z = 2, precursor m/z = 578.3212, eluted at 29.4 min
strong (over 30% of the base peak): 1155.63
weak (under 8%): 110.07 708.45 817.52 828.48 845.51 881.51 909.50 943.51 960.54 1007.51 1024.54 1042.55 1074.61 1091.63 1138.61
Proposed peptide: RLM[Oxidation]KINHDL
Confidence: good
Mods: oxidation on M3 | Precursor error: +4.2 ppm | Explained intensity: 83% | Precursor neutral mass: 1154.628 Da
Assignments: 110.07 is immonium H | 708.45 is b(6)-CH4SO | 845.51 is b(7)-CH4SO | 881.51 is a(7) | 909.50 is b(7) | 960.54 is b(8)-CH4SO | 1007.51 is b(8)-NH3 | 1024.54 is b(8) | 1155.63 is p

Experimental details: The sample was obtained from Homo sapiens. Conditions of this sample: run type: fraction series; strain: SK-N-MC expressing HLA-A*02:01; material: cells; health: Ewing sarcoma; treatment: untreated; extract: HLA class I peptides (bb7.2 immunoprecipitation); fraction: 8. Peptides analyzed as is, no protease digest. The instrument was Orbitrap Fusion.